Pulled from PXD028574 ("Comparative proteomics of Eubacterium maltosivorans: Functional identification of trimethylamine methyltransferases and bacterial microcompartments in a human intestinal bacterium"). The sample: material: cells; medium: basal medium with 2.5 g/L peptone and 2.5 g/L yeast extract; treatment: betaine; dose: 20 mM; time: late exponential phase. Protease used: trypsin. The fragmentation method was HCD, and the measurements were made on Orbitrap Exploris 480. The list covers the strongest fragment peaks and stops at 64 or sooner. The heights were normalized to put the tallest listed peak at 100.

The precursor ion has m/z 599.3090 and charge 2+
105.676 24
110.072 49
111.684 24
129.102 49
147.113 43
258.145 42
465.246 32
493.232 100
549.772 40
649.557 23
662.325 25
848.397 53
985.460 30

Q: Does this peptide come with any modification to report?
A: No, none to report.

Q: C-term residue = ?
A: K, lysine.

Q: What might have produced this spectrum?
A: VLHDASLADEK (confidence 0.99)

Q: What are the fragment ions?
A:
m/z 110.07: immonium H
m/z 129.10: y1-H2O
m/z 147.11: y1
m/z 258.15: y2-H2O
m/z 465.25: b4
m/z 493.23: y9++
m/z 549.77: y10++
m/z 662.33: y6
m/z 848.40: y8
m/z 985.46: y9

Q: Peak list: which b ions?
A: b4.

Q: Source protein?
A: ATPase (CPZ25_003350, A0A4P9C534), residues 69 to 79.

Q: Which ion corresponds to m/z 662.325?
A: m/z 662.325 is due to y6, that is, the last 6 residues (SLADEK), charge 1+.